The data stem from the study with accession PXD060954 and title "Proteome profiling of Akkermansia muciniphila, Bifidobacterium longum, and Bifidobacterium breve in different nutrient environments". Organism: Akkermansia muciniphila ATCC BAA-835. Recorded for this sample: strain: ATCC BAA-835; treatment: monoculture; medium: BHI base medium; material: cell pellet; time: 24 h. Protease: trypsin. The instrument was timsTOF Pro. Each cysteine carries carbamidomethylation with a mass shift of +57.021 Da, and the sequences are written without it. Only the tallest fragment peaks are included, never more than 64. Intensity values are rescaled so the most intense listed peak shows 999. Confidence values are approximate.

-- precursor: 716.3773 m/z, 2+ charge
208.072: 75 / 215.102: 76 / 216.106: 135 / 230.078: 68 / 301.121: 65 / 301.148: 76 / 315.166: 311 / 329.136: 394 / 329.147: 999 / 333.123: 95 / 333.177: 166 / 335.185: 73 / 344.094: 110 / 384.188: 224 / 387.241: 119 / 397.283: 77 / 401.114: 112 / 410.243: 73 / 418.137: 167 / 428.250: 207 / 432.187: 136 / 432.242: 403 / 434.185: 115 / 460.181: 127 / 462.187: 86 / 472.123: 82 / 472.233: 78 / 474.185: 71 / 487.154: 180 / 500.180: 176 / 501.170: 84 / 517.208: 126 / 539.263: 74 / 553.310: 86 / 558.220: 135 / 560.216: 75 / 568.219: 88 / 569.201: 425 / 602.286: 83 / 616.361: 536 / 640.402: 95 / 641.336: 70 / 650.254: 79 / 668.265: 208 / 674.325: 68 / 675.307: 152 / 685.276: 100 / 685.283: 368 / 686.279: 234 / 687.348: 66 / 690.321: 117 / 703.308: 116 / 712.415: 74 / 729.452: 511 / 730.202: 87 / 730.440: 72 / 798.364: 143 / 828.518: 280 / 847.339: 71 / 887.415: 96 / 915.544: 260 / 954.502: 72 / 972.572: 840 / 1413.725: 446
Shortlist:
#1 VDNMGSVIAIVEGK (confident)
PTMs: none | Monoisotopic mass: 1430.7439 Da | Mass error: -2.7 ppm | Intensity explained: 51% | Cleavages seen: 10 of 13 | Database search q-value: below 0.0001 | Neutral mass: 1430.740 Da
Annotated peaks: 215.10 b2, 230.08 internal DN, 301.15 a3, 315.17 y3-H2O, 329.15 b3, 333.18 y3, 397.28 internal VIAI, 418.14 internal DNMG, 432.19 a4, 432.24 y4, 460.18 b4, 500.18 b5-NH3, 517.21 b5, 616.36 y6, 686.28 b7-NH3, 703.31 b7, 712.42 y7-NH3, 729.45 y7, 828.52 y8, 887.42 b9, 915.54 y9, 972.57 y10